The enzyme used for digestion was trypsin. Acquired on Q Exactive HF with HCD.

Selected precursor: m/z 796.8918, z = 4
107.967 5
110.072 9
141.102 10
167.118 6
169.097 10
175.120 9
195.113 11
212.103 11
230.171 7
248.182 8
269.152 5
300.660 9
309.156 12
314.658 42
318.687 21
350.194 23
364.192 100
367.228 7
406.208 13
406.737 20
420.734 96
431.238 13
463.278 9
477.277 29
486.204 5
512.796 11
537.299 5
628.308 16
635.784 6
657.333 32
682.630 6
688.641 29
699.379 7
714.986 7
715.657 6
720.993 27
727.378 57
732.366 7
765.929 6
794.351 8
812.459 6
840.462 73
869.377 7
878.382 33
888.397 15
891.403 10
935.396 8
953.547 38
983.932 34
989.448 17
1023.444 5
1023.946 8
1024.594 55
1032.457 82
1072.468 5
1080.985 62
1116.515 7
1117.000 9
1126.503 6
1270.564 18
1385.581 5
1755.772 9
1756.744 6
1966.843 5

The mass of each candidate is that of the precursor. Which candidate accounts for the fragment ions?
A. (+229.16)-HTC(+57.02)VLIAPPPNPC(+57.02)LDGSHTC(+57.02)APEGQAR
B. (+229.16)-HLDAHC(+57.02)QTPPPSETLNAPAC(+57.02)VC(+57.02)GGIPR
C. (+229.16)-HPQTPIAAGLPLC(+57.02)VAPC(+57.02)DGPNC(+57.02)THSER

Answer: A

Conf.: firm
Peak identities: 110.072 -> imm. H, 141.102 -> internal AP-CO, 167.118 -> internal PP-CO, 169.097 -> internal AP, 175.120 -> y1, 195.113 -> internal PP, 212.103 -> internal PN, 230.171 -> whole tag, 309.156 -> internal PPN, 314.658 -> b3(2+), 364.192 -> b4(2+), 367.228 -> b1, 406.208 -> internal PPPN, 420.734 -> b5(2+), 431.238 -> y4, 477.277 -> b6(2+), 486.204 -> internal PC(+57.02)LD, 512.796 -> b7(2+), 628.308 -> b3, 635.784 -> y12(2+), 657.333 -> y6, 688.641 -> y19(3+), 699.379 -> a4, 720.993 -> y20(3+), 727.378 -> b4, 840.462 -> b5, 869.377 -> y16-H2O(2+), 878.382 -> y16(2+), 888.397 -> y8, 935.396 -> y17(2+), 953.547 -> b6, 983.932 -> y18(2+), 989.448 -> y9, 1023.444 -> y19-H2O(2+), 1023.946 -> y19-NH3(2+), 1024.594 -> b7, 1032.457 -> y19(2+), 1072.468 -> y20-NH3(2+), 1080.985 -> y20(2+), 1126.503 -> y10, 1270.564 -> y12, 1385.581 -> y13, 1755.772 -> y16, 1966.843 -> y18